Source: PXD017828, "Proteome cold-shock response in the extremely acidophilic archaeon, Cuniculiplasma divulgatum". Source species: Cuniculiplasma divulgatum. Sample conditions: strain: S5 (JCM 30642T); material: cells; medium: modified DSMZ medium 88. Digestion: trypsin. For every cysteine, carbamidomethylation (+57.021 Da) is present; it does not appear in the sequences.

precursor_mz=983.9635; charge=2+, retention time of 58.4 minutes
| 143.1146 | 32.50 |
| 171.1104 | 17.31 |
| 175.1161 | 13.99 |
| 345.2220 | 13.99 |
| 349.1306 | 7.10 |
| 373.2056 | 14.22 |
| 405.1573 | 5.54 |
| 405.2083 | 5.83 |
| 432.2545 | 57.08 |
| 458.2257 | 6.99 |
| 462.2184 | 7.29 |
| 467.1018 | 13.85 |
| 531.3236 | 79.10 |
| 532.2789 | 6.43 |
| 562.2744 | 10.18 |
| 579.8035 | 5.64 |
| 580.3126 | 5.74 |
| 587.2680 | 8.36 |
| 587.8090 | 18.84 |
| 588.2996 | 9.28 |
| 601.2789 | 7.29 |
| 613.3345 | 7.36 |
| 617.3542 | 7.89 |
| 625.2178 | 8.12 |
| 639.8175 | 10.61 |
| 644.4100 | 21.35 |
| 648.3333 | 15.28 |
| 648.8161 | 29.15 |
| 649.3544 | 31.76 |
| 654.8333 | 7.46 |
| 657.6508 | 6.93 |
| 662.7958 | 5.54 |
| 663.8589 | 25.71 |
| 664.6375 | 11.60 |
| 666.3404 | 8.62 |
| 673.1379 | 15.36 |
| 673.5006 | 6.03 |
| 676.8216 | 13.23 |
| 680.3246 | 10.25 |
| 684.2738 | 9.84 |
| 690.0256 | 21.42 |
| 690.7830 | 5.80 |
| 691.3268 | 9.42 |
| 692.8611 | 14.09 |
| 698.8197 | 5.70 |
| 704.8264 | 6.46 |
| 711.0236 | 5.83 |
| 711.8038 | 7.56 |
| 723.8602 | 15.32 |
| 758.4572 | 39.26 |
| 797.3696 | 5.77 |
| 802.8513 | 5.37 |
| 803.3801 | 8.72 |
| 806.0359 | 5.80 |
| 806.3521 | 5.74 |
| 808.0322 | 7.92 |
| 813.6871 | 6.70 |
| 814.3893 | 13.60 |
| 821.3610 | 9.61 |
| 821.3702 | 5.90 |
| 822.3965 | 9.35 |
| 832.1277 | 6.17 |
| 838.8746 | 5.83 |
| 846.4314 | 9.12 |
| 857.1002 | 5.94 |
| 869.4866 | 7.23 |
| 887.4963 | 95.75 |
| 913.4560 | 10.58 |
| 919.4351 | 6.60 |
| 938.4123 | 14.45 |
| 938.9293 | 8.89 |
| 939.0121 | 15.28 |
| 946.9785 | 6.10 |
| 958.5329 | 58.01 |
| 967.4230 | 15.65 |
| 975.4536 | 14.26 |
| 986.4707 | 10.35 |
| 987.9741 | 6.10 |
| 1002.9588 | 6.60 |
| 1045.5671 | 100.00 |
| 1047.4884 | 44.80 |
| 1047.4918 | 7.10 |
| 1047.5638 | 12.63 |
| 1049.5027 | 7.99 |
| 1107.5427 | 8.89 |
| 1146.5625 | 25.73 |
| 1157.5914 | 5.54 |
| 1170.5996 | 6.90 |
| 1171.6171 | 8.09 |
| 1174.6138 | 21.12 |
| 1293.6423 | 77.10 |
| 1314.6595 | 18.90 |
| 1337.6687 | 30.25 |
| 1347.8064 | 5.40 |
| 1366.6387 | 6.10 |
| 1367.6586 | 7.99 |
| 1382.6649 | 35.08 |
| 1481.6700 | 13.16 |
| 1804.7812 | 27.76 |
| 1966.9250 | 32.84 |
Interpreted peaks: y1 +R = 175.1161, y4 +NLC = 562.2744, y5 +E = 691.3268, y7 +DL = 919.4351, y9 +GA = 1047.4884, y10 +V = 1146.5625, y12 +GY = 1366.6387, y13 +D = 1481.6700, b6 = 601.2789, b8 +GY = 821.3702, parent-17^2+ = 975.4536, parent = 1966.9250
Sequences that fit:
  IAEATDGYVGADLENLCR (90%)
PTMs: only the fixed ones
Elemental formula: C82H131N23O31S
Explained intensity: 12%
Cleavages seen: 8 of 17
Taxon: Cuniculiplasma divulgatum
Residues whose order the peaks leave open: I1-T5, G7-Y8, G10-A11, D12-L13, N15-C17